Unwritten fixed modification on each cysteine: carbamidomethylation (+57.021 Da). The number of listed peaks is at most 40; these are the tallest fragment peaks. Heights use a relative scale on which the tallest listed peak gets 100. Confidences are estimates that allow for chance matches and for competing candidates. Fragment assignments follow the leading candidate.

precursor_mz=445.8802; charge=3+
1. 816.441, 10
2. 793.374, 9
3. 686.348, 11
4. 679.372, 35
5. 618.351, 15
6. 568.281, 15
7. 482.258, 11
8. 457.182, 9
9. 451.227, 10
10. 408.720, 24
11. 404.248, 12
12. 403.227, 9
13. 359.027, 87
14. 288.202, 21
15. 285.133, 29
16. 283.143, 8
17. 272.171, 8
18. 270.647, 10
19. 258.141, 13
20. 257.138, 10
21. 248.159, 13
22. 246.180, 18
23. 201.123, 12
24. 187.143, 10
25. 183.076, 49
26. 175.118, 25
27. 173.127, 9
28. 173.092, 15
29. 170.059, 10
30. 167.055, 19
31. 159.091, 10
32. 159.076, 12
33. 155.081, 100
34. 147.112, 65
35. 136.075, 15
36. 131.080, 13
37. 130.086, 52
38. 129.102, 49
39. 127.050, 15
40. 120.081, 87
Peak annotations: 147.112 is y1, 246.180 is y2, 404.248 is y4, 679.372 is y6, 816.441 is y7, 408.720 is y7^2, 482.258 is y8^2, 568.281 is y10^2, 129.102 is y1-18, 130.086 is y1-17, 258.141 is y5-17^2, 183.076 is b2-18, 173.092 is a2, 131.080 is SA-28 internal, 159.076 is SA internal, 257.138 is FH-28 internal, 285.133 is FH internal, 457.182 is GDFH internal, 120.081 is immonium F
Potential peptides:
- EAGDFHFQSAVK	0.99
Molecular formula: C60H86N16O19 | Theoretical neutral mass: 1334.6255 Da | Matched intensity: 55% | Backbone bonds with an ion: 7 of 11 | Species: Mus musculus | Observed mass: 1334.619 Da

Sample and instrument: The sample was obtained from Mus musculus. Protein digestion was performed with trypsin. Note that the data were acquired on Q Exactive HF with HCD fragmentation.